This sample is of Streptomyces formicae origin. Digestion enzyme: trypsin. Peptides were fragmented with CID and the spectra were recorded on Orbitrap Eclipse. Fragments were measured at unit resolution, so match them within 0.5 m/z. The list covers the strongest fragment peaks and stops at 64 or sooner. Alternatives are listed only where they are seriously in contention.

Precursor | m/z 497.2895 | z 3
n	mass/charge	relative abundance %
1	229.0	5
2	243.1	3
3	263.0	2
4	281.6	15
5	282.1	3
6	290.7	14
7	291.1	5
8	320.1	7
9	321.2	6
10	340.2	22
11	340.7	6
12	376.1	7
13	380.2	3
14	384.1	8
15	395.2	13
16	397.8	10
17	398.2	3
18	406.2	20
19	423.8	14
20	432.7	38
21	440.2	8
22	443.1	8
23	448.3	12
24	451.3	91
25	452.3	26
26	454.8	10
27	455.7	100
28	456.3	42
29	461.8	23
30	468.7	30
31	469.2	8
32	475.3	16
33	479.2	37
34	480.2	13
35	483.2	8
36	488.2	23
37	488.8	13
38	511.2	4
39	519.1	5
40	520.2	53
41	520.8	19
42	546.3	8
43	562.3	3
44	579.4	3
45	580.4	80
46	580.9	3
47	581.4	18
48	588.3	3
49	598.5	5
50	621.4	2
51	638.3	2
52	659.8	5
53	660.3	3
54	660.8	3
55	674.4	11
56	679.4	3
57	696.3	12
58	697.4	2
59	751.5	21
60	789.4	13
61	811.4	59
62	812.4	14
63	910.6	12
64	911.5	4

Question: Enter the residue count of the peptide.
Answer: 7 residues long.

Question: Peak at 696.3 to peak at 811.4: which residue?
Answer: Observed difference: 115.1. Matching residue: aspartate (D). Residue mass: 115.0.

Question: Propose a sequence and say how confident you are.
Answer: (tmtpro)-FPFDVEK(tmtpro), 99%

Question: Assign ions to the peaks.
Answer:
451.3 → y(1) +K(tmtpro)
580.4 → y(2) +E
290.7 → y(2)++
679.4 → y(3) +V
696.3 → b(3) +(tmtpro)-FPF
811.4 → b(4) +D
406.2 → b(4)++
910.6 → b(5) +V
455.7 → b(5)++
562.3 → y(2)-H2O
520.2 → y(6)++ or b(6)++
697.4 → b(3) iso1
812.4 → b(4) iso1
911.5 → b(5) iso1

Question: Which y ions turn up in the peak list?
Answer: y1, y2 and y3.

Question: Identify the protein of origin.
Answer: DUF3068 domain-containing protein (KY5_2489, A0A291Q7P8), residues 143 to 149.

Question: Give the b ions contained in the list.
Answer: b3, b4 and b5.